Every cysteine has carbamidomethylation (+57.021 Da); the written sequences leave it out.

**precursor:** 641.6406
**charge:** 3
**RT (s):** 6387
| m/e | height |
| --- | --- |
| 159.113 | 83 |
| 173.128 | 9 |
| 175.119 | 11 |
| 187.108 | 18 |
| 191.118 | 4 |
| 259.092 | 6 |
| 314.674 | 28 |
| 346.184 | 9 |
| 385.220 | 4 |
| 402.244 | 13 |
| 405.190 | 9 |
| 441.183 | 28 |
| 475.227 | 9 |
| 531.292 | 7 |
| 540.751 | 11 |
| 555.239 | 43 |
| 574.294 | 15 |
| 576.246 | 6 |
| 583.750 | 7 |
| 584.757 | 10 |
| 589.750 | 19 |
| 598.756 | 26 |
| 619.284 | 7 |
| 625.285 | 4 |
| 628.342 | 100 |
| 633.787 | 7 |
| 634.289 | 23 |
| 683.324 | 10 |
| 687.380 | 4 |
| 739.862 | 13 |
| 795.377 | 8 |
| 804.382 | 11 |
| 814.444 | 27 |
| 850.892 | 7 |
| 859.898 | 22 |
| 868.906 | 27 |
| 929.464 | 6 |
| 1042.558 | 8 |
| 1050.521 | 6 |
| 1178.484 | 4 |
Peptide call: SVEELVADLDSVPENIR with a potassium ion in place of a proton (+37.956 Da); the site is not settled
Estimated confidence: probable, 90%
Competing matches: none close
Organism: Bacillus subtilis
Fragment assignments: 175.119 is y1, 402.244 is y3, 531.292 is y4, 628.342 is y5, 314.674 is y5++, 814.444 is y7, 929.464 is y8, 1042.558 is y9, 633.787 is y11++, 683.324 is y12++, 739.862 is y13++, 804.382 is y14++, 868.906 is y15++, 187.108 is b2, 385.220 is y3-NH3, 589.750 is y10-NH3++, 625.285 is y11-NH3++, 795.377 is y14-H2O++, 859.898 is y15-H2O++, 1178.484 is b11-H2O, 159.113 is a2, 259.092 is EE internal

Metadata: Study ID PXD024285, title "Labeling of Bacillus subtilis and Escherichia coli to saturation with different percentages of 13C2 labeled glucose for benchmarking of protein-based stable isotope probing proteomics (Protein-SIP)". Organisms in this study: Escherichia coli and Bacillus subtilis subsp. subtilis 6051-HGW. Recorded for this sample: strain: ATCC 6051; material: cells; medium: Bacillus minimal medium with glucose; treatment: glucose-2-13C labeling; dose: 0% 13C2 glucose (natural abundance). The proteins were cleaved with trypsin. The measurements used Q Exactive Plus as the mass spectrometer and HCD for fragmentation.